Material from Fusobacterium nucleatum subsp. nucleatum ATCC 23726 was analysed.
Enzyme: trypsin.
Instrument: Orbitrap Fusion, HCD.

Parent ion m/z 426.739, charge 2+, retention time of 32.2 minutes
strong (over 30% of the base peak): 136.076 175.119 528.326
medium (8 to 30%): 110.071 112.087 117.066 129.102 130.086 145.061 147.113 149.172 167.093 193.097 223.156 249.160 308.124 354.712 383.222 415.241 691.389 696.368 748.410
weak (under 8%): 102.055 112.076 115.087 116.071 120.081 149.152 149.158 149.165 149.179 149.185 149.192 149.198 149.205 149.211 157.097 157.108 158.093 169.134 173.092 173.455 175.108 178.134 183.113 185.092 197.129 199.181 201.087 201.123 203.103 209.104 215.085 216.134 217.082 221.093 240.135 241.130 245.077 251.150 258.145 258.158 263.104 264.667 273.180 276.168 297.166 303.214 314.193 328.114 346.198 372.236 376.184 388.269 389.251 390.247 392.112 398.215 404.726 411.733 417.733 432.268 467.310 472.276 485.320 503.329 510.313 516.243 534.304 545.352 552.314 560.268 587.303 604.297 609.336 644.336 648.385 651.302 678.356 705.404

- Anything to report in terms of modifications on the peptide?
  No reportable modification.

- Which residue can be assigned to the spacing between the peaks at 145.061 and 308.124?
  Subtraction gives 163.063, which matches the residue mass of tyrosine (Y) (163.063).

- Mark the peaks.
  y1 +R at 175.119, y3 +TR at 432.268, y4 +L at 545.352, y4^2 at 273.180, y5^2 +Y at 354.712, y6^2 +G at 383.222, b2 +SG at 145.061, b3 +Y at 308.124, b6 +LTR at 678.356, y1-H2O at 157.108, y1-NH3 at 158.093, y2-NH3 at 314.193, y3-NH3 at 415.241, y4-NH3 at 528.326, y4-NH3^2 at 264.667, y5-NH3 at 691.389, y5-NH3^2 at 346.198, y6-NH3 at 748.410, a2 at 117.066, precursor-H2O^2 at 417.733, internal GY-CO at 193.097, internal GY at 221.093, internal TR at 258.158, internal YLTR at 534.304, imm R-NH3 at 112.087, imm Y at 136.076

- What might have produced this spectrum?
  SGYLTRR
Confidence in the match: 0.98

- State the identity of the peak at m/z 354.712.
  That peak, m/z 354.712, is y5^2: the last 5 residues (YLTRR), charge 2+.

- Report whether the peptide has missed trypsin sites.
  After R6; 1 in total.